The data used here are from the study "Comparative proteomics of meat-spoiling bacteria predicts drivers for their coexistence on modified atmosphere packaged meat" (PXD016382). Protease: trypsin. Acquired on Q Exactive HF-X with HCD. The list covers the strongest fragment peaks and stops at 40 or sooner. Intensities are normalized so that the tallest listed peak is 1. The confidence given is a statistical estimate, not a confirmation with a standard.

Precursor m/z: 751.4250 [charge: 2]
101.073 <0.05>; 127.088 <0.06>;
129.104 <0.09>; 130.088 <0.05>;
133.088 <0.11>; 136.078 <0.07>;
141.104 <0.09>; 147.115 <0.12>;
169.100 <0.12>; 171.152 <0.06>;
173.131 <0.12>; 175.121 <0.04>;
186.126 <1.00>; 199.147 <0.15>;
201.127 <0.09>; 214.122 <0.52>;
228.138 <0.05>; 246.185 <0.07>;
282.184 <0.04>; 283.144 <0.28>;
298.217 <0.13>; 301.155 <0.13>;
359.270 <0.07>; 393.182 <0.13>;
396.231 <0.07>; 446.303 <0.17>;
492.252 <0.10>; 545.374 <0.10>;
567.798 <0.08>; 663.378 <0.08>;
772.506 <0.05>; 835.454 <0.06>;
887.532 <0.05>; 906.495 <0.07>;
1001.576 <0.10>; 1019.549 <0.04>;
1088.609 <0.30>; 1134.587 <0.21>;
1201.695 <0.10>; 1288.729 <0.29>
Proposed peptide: NVSLSNDNIVSLVK
Reliability: 99%
Mods: none | Elemental formula: C64H112N18O23 | Intensity explained: 69% | Residues the ladder does not order: N1-V2, N8-I9
Assignments:
  147.115 y1
  246.185 y2
  359.270 y3
  446.303 y4
  545.374 y5
  772.506 y7
  887.532 y8
  1001.576 y9
  1088.609 y10
  1201.695 y11
  1288.729 y12
  214.122 b2
  301.155 b3
  129.104 y1-18
  130.088 y1-17
  283.144 b3-18
  396.231 b4-18
  186.126 a2
  173.131 int. SL-28
  201.127 int. SL
  228.138 int. NI